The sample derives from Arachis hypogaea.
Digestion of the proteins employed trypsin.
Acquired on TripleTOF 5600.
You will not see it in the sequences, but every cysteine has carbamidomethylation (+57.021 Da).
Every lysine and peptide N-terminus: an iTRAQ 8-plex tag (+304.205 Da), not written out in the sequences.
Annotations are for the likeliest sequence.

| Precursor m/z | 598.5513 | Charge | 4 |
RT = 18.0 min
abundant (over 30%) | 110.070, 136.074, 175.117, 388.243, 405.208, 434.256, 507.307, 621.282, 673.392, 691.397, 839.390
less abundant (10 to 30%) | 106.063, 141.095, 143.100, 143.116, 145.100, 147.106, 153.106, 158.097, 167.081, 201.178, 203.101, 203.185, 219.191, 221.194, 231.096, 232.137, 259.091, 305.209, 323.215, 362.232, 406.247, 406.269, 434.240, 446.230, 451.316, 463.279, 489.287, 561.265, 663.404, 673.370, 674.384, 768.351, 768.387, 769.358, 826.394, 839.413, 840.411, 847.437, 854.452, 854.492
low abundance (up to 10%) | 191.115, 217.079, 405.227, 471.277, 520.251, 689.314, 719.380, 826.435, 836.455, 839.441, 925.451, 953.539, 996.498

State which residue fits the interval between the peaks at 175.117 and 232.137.
The residue mass of glycine (G) is 57.021, which matches the gap of 57.020.

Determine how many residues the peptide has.
Number of residues: 20.

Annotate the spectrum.
* 175.117 = y1 +R
* 232.137 = y2 +G
* 446.230 = y4 +VD
* 561.265 = y5 +D
* 689.314 = y6 +Q
* 925.451 = y8 +VH
* 434.256 = b1 +E
* 719.380 = b4 +IN[Deamidated]G
* 847.437 = b6 +AG
* 110.070 = immonium H
* 305.209 = cleaved tag

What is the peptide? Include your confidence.
EIN[Deamidated]GAGINSSFAVHQDVDGR 0.95